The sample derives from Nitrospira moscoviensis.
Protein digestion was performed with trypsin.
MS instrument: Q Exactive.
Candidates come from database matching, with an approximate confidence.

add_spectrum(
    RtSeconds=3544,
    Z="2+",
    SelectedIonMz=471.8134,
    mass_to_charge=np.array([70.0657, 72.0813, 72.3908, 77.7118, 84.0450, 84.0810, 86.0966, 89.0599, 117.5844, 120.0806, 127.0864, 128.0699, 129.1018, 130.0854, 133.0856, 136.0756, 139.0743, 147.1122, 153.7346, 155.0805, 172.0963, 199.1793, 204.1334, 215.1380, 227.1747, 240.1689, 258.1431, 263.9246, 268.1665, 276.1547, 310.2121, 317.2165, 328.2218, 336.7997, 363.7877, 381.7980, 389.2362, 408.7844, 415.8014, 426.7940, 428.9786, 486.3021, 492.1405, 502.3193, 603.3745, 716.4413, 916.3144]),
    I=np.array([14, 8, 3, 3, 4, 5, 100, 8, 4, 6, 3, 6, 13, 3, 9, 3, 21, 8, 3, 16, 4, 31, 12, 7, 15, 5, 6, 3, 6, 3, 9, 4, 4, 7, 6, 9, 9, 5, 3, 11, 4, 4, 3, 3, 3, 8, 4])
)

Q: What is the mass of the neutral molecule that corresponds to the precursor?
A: The calculation (m/z − 1.00728) × 2 returns 941.612 Da.

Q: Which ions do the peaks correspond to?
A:
mz,ion
147.11,y1 +K
276.15,y2 +E
389.24,y3 +I
502.32,y4 +I
603.37,y5 +T
716.44,y6 +L
227.17,b2 +IL
129.10,y1-H2O
130.09,y1-NH3
258.14,y2-H2O
199.18,a2
215.14,internal LT
310.21,internal LLT-H2O
328.22,internal LLT
84.05,imm(E-H2O)
84.08,imm(K-NH3)
86.10,imm(L/I)

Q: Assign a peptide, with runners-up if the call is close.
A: ILLTIIEK (confidence 0.99)